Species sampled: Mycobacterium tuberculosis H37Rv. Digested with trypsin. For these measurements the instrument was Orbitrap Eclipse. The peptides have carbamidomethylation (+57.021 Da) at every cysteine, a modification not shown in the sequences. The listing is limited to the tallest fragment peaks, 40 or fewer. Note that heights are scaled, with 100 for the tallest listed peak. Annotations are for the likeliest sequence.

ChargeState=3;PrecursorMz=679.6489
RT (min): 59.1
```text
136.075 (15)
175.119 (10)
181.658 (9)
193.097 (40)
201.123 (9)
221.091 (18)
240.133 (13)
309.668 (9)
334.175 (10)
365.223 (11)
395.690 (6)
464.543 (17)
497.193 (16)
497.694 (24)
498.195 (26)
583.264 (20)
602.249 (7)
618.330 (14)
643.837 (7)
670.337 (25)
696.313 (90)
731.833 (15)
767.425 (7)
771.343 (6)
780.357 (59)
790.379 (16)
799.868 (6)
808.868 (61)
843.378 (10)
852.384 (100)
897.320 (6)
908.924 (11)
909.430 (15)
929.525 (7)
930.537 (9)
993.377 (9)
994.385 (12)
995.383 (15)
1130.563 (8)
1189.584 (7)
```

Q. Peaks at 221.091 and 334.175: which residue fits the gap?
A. A difference of 113.084 is observed; it matches leucine or isoleucine (L/I), residue mass 113.084.

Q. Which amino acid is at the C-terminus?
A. Arginine [R].

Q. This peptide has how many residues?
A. 19 amino acid residues.

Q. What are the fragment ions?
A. 175.119 [y1 +R] | 618.330 [y5] | 309.668 [y5^2] | 790.379 [y7 +GD] | 395.690 [y7^2] | 583.264 [y10^2 +YPD] | 696.313 [y12^2 +PE] | 731.833 [y13^2 +A] | 780.357 [y14^2 +P] | 808.868 [y15^2 +G] | 852.384 [y16^2 +S] | 908.924 [y17^2 +L] | 221.091 [b2 +GY] | 334.175 [b3 +L] | 799.868 [y15-H2O^2] | 843.378 [y16-H2O^2] | 193.097 [a2] | 201.123 [internal-LS] | 602.249 [internal-PEYPD] | 136.075 [imm(Y)] | 909.430 [y17^2 isotope]

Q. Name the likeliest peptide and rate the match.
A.
* GYLSGPAPEYPDGDTRGER | 0.99

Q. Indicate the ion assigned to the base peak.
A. The signal at m/z 852.384 is annotated y16^2: the last 16 residues (SGPAPEYPDGDTRGER), charge 2+.

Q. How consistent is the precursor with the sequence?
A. Against the calculated m/z of 679.6485, the error is +0.6 ppm.

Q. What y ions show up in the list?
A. y1, y5, y7, y10, y12, y13, y14, y15, y16 and y17.